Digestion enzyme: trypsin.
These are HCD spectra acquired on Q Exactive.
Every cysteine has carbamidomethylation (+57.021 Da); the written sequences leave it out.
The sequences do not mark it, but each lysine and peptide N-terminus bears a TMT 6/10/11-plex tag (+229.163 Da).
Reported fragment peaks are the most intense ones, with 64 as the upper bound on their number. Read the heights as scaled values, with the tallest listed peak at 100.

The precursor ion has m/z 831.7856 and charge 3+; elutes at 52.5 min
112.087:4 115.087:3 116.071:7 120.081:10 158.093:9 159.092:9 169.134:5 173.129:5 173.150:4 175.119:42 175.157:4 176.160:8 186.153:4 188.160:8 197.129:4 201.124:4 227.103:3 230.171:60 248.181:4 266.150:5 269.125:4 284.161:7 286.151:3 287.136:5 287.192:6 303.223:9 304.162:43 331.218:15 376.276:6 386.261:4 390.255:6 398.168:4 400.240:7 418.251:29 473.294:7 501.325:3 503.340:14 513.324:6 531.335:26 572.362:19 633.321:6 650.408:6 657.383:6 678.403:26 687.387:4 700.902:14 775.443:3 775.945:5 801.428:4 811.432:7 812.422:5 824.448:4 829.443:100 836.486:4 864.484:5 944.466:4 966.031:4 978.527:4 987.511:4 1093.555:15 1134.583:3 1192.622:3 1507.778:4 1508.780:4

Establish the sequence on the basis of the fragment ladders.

Since the precursor at m/z 831.7856 has charge 3+, its neutral mass is 2492.335 Da.

y series, C-terminal end first, starting from the mass of water plus a proton (19.018):
y1 175.119: +156.101 = R
y2 304.162: +129.043 = E
y? 633.321: +329.159 = a stretch that the mass alone does not identify
y? 829.443: +196.122 = a gap that could be P + V
y? 944.466: +115.023 = D
Interval from the last y ion to the full peptide (MH+): 1548.88 = a stretch that the mass alone does not identify

b ladder (N-terminus first), start = proton (1.007):
b1 331.218: +330.211 = T with the terminal +229.16
b2 418.251: +87.033 = S
b3 531.335: +113.084 = L/I
b4 678.403: +147.068 = F
b5 864.484: +186.081 = W
b6 978.527: +114.043 = N
b7 1093.555: +115.028 = D
b8 1192.622: +99.067 = V

The complement of y 944.466 lies 357.26 from b 1192.622: K(+229.16)

These steps get as far as TSLFWNDVKD[196.122][329.159]ER, leaving the gaps open. Each L may be isoleucine.

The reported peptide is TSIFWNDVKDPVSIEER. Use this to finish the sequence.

The gap of 196.122 is PV, calculated 196.121.
The gap of 329.159 is SIE, calculated 329.159.
The whole peptide comes to 2492.332 Da, against 2492.335 measured.

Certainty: 0.99
Peak identities:
mz,ion
175.119,y1
304.162,y2
633.321,y5
829.443,y7
944.466,y8
700.902,y10 2+
331.218,b1
418.251,b2
531.335,b3
678.403,b4
864.484,b5
978.527,b6
1093.555,b7
1192.622,b8
775.443,b9 2+
158.093,y1-NH3
286.151,y2-H2O
287.136,y2-NH3
811.432,y7-H2O
812.422,y7-NH3
400.240,b2-H2O
513.324,b3-H2O
824.448,b10-NH3 2+
303.223,a1
390.255,a2
503.340,a3
650.408,a4
836.486,a5
169.134,internal-PV-CO
173.129,internal-SI-CO
197.129,internal-PV
201.124,internal-SI
266.150,internal-PVS-H2O
284.161,internal-PVS
473.294,internal-KD
572.362,internal-DVK
687.387,internal-DVKD
112.087,immonium R-NH3
120.081,immonium F
159.092,immonium W
230.171,cleaved tag
775.945,b9 2+ M+1